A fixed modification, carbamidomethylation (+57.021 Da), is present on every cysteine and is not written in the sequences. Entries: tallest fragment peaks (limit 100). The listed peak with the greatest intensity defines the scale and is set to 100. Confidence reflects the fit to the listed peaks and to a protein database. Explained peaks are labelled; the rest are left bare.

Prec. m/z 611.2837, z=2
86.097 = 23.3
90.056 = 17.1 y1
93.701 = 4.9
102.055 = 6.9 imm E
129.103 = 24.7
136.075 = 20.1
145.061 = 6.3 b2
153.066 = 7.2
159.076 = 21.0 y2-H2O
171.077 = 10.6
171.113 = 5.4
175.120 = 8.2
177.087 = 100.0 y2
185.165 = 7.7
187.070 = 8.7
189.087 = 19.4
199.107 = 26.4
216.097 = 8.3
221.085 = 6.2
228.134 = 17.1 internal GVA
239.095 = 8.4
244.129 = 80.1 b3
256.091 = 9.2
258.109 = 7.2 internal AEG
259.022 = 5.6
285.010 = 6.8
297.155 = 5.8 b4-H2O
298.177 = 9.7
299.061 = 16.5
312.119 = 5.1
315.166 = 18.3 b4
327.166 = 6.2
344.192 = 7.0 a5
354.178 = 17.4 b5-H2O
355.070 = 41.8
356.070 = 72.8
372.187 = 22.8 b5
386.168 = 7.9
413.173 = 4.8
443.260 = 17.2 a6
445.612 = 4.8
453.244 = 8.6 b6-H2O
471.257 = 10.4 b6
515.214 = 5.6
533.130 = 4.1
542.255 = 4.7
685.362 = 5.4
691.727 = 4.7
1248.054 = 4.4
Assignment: SGVAGVEAEGSTSA (near certain)
Mods: none | Molecular formula: C48H80N14O23 | Mass error: +0.6 ppm | Intensity explained: 47% | Backbone bonds with an ion: 7 of 13 | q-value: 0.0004 | Protein's organism: Verticillium dahliae | Residues whose order the peaks leave open: S1-G2, E7-T12

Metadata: Taxonomy: Verticillium dahliae JR2. Recorded for this sample: strain: JR2; material: mycelium; medium: potato dextrose medium; time: 5 days growth; extract: GFP-Trap pull-down eluate. Proteolysis was carried out with trypsin. Note that the instrument was Q Exactive HF. Charge deconvolution was applied to those fragments whose charge was readable.